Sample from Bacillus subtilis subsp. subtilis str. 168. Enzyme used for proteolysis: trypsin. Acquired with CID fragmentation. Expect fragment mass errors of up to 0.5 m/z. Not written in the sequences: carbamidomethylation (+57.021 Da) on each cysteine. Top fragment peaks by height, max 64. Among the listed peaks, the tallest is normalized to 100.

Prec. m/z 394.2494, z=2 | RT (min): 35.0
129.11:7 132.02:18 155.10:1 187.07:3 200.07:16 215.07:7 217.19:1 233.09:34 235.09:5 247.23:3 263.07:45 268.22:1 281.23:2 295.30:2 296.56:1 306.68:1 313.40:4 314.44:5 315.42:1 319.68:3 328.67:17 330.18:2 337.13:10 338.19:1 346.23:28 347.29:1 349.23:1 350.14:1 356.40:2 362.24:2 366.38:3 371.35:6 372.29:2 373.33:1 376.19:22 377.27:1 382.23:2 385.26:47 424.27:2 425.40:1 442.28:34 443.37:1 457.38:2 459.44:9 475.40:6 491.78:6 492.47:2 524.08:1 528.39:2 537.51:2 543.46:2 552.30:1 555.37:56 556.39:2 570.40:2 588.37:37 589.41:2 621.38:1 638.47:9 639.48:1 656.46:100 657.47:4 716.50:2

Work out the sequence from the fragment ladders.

Precursor at m/z 394.2494 and 2+, hence neutral mass 786.484 Da.

y ions read from the C-terminal end; the starting point is water plus a proton (19.018):
y1 132.02: +113.00 = L/I
y2 233.09: +101.07 = T
y3 346.23: +113.14 = L/I
y4 475.40: +129.17 = E
y5 588.37: +112.97 = L/I
MH+ exceeds the last y ion by 199.12, corresponding to a gap consistent with A + K/Q

Start at 1.007 (a proton) and follow the b series from the N-terminus:
b2 200.07: +199.06 = a gap consistent with A + K/Q
b3 313.40: +113.33 = L/I
b4 442.28: +128.88 = E
b5 555.37: +113.09 = L/I
b6 656.46: +101.09 = T
Delta (MH+ - H2O - last b): 113.02 = L/I

So far the sequence reads {199.06}LELTL, with masses in place of the unread parts. Mass does not tell L from I, so L stands for either.

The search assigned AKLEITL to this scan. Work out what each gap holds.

- AK: calculated 199.132, observed 199.06
Calculated mass 786.485 Da; observed 786.484 Da.

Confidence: 99%
Fragment ions: y1+ at 132.02 | b2+ at 200.07 | y2-H2O+ at 215.07 | y2+ at 233.09 | b3+ at 313.40 | b6++ at 328.67 | y3+ at 346.23 | parent-H2O++ at 385.26 | b4-H2O+ at 424.27 | b4+ at 442.28 | b4+ isotope at 443.37 | y4-H2O+ at 457.38 | y4+ at 475.40 | b5-H2O+ at 537.51 | b5+ at 555.37 | b5+ isotope at 556.39 | y5+ at 588.37 | y5+ isotope at 589.41 | b6-H2O+ at 638.47 | b6+ at 656.46 | b6+ isotope at 657.47